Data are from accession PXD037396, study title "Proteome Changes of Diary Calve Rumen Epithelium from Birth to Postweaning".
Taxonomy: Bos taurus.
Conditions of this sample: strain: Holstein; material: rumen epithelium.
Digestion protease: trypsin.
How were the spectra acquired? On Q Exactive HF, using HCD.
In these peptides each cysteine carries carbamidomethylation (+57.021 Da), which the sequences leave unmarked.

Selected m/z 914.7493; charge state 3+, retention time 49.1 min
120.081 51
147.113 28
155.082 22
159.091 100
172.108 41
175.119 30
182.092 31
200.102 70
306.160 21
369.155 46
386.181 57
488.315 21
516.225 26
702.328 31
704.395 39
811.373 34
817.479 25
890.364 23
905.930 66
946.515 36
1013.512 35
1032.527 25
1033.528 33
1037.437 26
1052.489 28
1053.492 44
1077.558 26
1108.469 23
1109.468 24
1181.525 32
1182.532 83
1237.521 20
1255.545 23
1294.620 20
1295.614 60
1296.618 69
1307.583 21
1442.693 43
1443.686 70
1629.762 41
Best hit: SRELDECFAQAN[Deamidated]DQMEITDSLIR
Match confidence: 0.40
Competing matches: SRELDECFAQ[Deamidated]ANDQMEITDSLIR (0.25); SRELDECFAQANDQMEITDSLIR isolated at M+1 (0.10); SRELDECFAQANDQ[Deamidated]MEITDSLIR (0.05)
From protein: Desmoplakin (DSP, E1BKT9)
Position in protein: 114-136
Observed mass: 2741.226 Da
Annotation under the best match: 120.081 (Imm-F); 175.119 (y1); 488.315 (y4); 704.395 (y6); 817.479 (y7); 890.364 (b7); 946.515 (y8); 1037.437 (b8); 1077.558 (y9); 1108.469 (b9); 1109.468 (b9 M+1); 1307.583 (b11)